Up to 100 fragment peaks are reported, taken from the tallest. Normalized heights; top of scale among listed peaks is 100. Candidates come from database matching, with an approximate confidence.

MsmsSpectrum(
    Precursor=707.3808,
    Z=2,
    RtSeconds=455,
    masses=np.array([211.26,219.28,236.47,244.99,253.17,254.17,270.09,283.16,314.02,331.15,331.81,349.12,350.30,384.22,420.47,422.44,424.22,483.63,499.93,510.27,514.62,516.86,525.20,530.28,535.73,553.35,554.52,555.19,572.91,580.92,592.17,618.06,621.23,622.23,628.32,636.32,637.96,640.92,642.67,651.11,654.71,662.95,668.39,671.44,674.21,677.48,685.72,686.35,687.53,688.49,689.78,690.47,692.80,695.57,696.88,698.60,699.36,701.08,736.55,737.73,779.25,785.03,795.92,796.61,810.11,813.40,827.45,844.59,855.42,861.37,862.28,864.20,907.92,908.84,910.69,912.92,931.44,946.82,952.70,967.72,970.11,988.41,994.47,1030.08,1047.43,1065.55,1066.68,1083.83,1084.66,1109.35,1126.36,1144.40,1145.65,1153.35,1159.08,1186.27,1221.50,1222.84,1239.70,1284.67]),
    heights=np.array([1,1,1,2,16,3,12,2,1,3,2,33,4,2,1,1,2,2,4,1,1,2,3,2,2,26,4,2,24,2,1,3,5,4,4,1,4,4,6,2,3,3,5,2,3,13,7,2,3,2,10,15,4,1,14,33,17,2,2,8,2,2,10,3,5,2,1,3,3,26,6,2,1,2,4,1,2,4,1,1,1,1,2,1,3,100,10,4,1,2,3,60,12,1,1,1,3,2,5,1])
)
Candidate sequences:
1) LRPGEPKTADSSR, very strong
Modified residues: none
Chemical formula: C58H100N20O21
Mass error: +7.0 ppm
Protein match: DNA-directed RNA polymerase subunit beta (rpoB, A0A2T5IJE2)
Neutral mass: 1412.747 Da
Order not shown by the fragments: L1-R2, P3-G4, P6-D10
Ion assignments: 349.12 (y3), 861.37 (y8), 1144.40 (y11), 572.91 (y11²⁺), 270.09 (b2), 424.22 (b4), 553.35 (b5), 1065.55 (b10), 1239.70 (b12), 244.99 (y2-NH3), 331.15 (y3-H2O), 253.17 (b2-NH3), 1221.50 (b12-H2O), 525.20 (a5), 698.60 (prec-H2O²⁺), 554.52 (b5 iso1), 862.28 (y8 iso1), 1066.68 (b10 iso1)

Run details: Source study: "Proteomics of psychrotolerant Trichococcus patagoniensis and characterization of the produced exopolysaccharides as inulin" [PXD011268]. Sample origin: Trichococcus patagoniensis. Sample details: strain: DSM 18806T; material: cells; treatment: growth at 0 °C; extract: French press lysate, in-gel tryptic digest; fraction: gel slice b. enzyme=trypsin. Setup: LTQ Orbitrap, CID. The fragment scans are low resolution (about ±0.5 m/z).